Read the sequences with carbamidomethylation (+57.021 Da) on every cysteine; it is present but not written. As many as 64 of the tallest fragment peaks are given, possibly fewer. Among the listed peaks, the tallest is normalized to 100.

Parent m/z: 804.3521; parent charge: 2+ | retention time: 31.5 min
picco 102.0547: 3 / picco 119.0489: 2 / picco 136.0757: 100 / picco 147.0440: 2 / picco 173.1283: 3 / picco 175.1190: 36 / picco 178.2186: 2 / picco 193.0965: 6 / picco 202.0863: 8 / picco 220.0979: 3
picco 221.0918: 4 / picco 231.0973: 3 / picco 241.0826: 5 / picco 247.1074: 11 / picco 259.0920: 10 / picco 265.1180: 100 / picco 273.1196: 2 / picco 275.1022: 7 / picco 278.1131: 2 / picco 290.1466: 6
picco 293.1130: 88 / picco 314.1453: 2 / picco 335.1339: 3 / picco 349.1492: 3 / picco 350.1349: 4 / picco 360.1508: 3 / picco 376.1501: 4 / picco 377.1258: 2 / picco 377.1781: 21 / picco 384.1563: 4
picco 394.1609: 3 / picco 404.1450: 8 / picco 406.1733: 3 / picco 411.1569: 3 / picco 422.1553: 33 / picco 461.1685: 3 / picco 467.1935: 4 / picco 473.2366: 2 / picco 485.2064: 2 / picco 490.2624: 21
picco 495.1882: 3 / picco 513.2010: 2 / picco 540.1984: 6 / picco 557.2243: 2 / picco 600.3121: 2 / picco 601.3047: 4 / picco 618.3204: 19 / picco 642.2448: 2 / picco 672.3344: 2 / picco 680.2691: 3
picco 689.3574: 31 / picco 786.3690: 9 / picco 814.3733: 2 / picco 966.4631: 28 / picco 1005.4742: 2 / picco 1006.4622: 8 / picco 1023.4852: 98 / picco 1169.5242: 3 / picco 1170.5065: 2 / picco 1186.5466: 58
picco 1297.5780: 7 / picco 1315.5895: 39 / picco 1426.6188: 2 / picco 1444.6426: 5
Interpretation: YEEYGYNAQLSDR
Assignment confidence: 99%
Modifications: none
Formula: C70H98N18O26
Error: -0.2 ppm
Matched intensity: 92%
Bonds covered: 11 of 12
Residues the ladder does not order: Y6-N7
Identified fragments:
| m/z | ion |
|---|---|
| 102.0547 | immonium E |
| 136.0757 | immonium Y |
| 175.1190 | y1 |
| 193.0965 | YG-CO internal |
| 221.0918 | YG internal |
| 231.0973 | EE-CO internal |
| 241.0826 | EE-H2O internal |
| 259.0920 | EE internal |
| 265.1180 | a2 |
| 273.1196 | y2-NH3 |
| 275.1022 | b2-H2O |
| 278.1131 | YN internal |
| 290.1466 | y2 |
| 293.1130 | b2 |
| 314.1453 | NAQ internal |
| 335.1339 | GYN internal |
| 349.1492 | YNA internal |
| 350.1349 | EYG internal |
| 360.1508 | y3-NH3 |
| 377.1781 | y3 |
| 384.1563 | YGY internal |
| 394.1609 | a3 |
| 404.1450 | b3-H2O |
| 406.1733 | GYNA internal |
| 422.1553 | b3 |
| 473.2366 | y4-NH3 |
| 490.2624 | y4 |
| 513.2010 | EYGY internal |
| 600.3121 | y5-H2O |
| 618.3204 | y5 |
| 642.2448 | b5 |
| 672.3344 | y6-NH3 |
| 689.3574 | y6 |
| 786.3690 | y7-NH3 |
| 966.4631 | y8 |
| 1005.4742 | y9-H2O |
| 1006.4622 | y9-NH3 |
| 1023.4852 | y9 |
| 1169.5242 | y10-NH3 |
| 1186.5466 | y10 |
| 1297.5780 | y11-H2O |
| 1315.5895 | y11 |
| 1426.6188 | y12-H2O |
| 1444.6426 | y12 |

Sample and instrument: For these spectra the fragmentation method was HCD. Origin: chemical peptide synthesis.